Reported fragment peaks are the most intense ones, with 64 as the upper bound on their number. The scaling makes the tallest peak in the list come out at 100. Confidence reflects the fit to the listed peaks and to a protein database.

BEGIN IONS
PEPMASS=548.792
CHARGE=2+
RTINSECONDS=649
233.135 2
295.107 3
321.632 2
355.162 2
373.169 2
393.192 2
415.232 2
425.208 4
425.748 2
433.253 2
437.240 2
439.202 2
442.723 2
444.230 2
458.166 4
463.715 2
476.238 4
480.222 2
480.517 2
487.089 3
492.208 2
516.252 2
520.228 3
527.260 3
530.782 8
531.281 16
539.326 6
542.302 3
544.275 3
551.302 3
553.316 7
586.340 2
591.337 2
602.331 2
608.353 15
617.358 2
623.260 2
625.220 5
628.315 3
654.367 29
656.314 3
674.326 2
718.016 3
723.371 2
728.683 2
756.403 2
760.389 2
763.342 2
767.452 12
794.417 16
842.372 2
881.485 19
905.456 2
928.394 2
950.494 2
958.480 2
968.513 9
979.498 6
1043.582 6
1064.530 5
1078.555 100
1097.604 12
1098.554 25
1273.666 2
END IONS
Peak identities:
m/z 553.32: y4
m/z 654.37: y5 +T
m/z 767.45: y6 +L
m/z 881.49: y7 +N
m/z 968.51: y8 +S
m/z 544.28: b5
m/z 425.21: b4-H2O
m/z 905.46: b8-NH3
Possible identities:
1. QSNLTQHLR, probability 0.99
Molecular formula: C45H77N17O15
Monoisotopic mass: 1095.5785 Da
Intensity explained: 21%
Cleavages seen: 5 of 8
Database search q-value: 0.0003
Species: Homo sapiens
Measured neutral mass: 1095.569 Da

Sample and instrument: Species in the dataset: Caenorhabditis elegans and Homo sapiens. Sample details: strain: Flp-In T-REx 293 (HEK293-derived). Digest: trypsin. The instrument used was timsTOF Pro.